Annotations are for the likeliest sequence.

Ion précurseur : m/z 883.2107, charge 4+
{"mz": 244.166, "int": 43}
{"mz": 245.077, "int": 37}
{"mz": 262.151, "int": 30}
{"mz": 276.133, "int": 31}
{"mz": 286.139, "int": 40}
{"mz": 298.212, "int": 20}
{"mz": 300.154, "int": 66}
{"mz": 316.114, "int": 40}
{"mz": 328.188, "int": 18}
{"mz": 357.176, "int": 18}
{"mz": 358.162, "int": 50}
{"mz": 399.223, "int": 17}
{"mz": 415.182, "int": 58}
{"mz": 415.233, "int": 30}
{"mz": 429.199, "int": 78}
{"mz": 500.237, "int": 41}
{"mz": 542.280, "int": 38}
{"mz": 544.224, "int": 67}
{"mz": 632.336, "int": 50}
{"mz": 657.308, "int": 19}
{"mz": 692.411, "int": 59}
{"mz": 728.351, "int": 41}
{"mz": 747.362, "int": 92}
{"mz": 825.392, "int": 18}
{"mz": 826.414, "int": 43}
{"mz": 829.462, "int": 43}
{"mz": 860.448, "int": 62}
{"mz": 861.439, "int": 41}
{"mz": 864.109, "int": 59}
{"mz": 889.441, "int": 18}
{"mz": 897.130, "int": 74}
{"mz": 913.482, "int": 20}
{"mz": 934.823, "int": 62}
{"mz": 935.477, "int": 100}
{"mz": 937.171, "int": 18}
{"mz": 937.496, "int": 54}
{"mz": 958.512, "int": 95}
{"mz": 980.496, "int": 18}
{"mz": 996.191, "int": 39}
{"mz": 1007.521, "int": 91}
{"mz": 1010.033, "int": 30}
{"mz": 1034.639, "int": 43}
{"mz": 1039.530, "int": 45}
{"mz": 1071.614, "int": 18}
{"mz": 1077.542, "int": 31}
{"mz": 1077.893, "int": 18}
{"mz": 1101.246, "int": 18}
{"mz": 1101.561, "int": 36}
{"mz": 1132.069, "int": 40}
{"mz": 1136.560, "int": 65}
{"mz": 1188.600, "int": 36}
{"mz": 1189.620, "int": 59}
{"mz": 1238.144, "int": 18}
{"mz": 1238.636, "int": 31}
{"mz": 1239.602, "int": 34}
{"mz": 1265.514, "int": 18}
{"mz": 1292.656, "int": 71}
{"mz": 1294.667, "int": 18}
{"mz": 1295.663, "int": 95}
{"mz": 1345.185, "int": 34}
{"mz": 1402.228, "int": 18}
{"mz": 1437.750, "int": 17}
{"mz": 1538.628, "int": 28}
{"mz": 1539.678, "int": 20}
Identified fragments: y25+++ = 958.512; y22++ = 1295.663; internal-LADE = 429.199; y23+++ = 897.130; b5 = 544.224; b3 = 300.154; y24+++ = 934.823; y22+++ = 864.109; y6 = 692.411; b4 = 415.182; internal-DEL = 358.162; y7 = 829.462; b7 = 728.351; internal-ADE = 316.114; y19++ = 1132.069; y26+++ = 996.191; y20++ = 1188.600; y23++ = 1345.185; y28+++ = 1077.542; y21++ 13C = 1238.636; y17++ = 1010.033; y7++ = 415.233; internal-LAL = 298.212; b6 = 657.308; y29+++ = 1101.246; y14++ = 825.392; internal-LVD = 328.188; y15++ = 889.441; internal-DLQ = 357.176; y21++ = 1238.144; internal-ALVD = 399.223
Proposed peptide: DLADELALVDVIEDKLKGEMM[+15.9949]DLQHGSLFLR, probability 60%; or DLADELALVDVIEDKLKGEM[+15.9949]MDLQHGSLFLR, probability 40%
The peaks do not settle the modification site.
Precursor neutral mass: 3528.814 Da

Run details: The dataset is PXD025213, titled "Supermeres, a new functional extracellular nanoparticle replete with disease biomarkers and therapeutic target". The biological material was derived from Homo sapiens. Protease used: trypsin. Which instrument and fragmentation? Q Exactive Plus and HCD.